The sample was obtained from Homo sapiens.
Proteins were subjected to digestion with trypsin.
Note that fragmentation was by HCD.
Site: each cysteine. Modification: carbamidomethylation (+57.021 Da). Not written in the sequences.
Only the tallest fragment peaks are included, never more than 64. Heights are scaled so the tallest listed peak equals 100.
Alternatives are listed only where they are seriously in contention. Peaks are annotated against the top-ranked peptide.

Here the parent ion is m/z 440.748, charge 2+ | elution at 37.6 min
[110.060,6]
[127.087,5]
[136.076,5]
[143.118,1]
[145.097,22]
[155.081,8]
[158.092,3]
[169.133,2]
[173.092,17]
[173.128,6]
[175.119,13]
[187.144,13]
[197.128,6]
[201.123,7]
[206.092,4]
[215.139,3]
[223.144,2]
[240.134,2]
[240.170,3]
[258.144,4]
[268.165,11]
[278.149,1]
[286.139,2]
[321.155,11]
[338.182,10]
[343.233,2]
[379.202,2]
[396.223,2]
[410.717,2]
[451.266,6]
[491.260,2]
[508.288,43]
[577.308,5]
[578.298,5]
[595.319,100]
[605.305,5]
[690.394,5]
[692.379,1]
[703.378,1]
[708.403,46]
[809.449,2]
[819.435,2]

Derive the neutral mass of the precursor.
With 1.00728 as the proton mass, (m/z − 1.00728) × 2 = 879.481 Da.

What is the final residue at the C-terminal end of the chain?
The residue is arginine (R).

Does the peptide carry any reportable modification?
Negative.

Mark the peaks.
  175.119 y1 +R
  338.182 y2 +Y
  451.266 y3 +I
  508.288 y4 +G
  595.319 y5 +S
  708.403 y6 +L
  809.449 y7 +T
  173.092 b2 +AT
  158.092 y1-NH3
  321.155 y2-NH3
  491.260 y4-NH3
  577.308 y5-H2O
  578.298 y5-NH3
  690.394 y6-H2O
  396.223 y7-H2O(2+)
  155.081 b2-H2O
  268.165 b3-H2O
  145.097 a2
  173.128 int LS-CO
  187.144 int TL-CO
  197.128 int TL-H2O
  201.123 int LS
  215.139 int TL
  240.134 int LSG-H2O
  258.144 int LSG
  136.076 immonium Y

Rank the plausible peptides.
ATLSGIYR (prob. 0.99)

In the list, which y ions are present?
y1, y2, y3, y4, y5, y6 and y7.

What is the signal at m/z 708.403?
The m/z 708.403 peak is y6, meaning the last 6 residues (LSGIYR), charge 1+.

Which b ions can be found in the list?
b2.

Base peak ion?
The ion observed at m/z 595.319 is y5. It represents the last 5 residues (SGIYR), charge 1+.